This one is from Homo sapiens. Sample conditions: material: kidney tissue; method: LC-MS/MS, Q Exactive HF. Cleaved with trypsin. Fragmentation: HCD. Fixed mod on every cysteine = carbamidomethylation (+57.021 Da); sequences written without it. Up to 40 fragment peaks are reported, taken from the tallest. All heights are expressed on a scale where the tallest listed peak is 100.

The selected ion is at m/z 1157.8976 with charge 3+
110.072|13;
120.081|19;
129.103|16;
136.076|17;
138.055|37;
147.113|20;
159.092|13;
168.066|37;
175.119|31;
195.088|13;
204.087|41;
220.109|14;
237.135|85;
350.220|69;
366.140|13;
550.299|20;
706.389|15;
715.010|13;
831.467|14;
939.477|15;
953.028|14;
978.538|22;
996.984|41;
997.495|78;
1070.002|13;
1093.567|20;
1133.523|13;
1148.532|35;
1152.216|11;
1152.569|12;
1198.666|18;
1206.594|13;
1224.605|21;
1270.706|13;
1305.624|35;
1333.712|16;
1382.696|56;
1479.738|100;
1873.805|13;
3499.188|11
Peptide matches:
  VHLAEKGDGAELIWDKDDPSAMDFVTSAANLR (prob. 0.90)
PTMs: none
Formula: C151H235N41O51S
Monoisotopic mass: 3470.6776 Da
Error: -1.9 ppm
Explained intensity: 57%
Bond coverage: 11 of 31
Protein: SUMO-activating enzyme subunit 2 (UBA2, Q9UBT2)
Protein's organism: Homo sapiens
What each peak is: H immonium 110.072 | F immonium 120.081 | W immonium 159.092 | y1 175.119 | b2 237.135 | b3 350.220 | b5 550.299 | y8 831.467 | b17^2 939.477 | y9 978.538 | b18^2 996.984 | b18^2 13C 997.495 | y19^2 1070.002 | y10 1093.567 | parent-NH3^3 1152.216 | y11-H2O 1206.594 | y11 1224.605 | b13 1333.712 | y14 1479.738